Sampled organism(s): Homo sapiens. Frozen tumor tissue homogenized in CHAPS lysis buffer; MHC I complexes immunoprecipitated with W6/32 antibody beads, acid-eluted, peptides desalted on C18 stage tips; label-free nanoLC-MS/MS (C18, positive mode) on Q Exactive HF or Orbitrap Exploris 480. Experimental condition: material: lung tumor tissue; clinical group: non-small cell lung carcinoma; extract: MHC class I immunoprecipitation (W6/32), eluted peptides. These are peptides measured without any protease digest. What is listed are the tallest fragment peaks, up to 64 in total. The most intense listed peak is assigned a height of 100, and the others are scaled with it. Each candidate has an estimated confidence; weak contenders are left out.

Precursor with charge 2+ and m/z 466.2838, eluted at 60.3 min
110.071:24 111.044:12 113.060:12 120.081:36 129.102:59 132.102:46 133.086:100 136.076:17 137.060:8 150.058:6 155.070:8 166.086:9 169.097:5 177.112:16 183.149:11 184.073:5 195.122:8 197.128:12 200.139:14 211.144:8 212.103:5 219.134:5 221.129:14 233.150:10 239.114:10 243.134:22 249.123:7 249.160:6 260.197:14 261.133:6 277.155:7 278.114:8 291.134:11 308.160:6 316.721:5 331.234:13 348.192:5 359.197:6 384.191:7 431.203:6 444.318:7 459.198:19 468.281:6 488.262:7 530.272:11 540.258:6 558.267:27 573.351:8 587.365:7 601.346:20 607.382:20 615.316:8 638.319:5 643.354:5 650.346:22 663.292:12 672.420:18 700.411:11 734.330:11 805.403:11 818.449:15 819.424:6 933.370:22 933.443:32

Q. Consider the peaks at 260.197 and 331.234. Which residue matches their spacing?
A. A residue mass of 71.037, that of alanine (A), matches the observed gap of 71.037.

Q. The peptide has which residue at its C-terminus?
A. Leucine or isoleucine, L/I.

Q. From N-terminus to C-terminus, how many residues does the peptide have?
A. Length: 8 residues.

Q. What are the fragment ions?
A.
132.102 → y1
607.382 → y5
136.076 → imm(Y)
260.197 → y2
331.234 → y3
444.318 → y4
308.160 → b3-NH3
212.103 → b2

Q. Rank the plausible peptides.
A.
1. NPLYLAKL - very high, 99%

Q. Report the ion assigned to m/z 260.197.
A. The peak at m/z 260.197 is y2: the last 2 residues (KL), charge 1+.

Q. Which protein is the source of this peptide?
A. Ras GTPase-activating-like protein IQGAP2 (IQGAP2, Q13576), residues 895 to 902.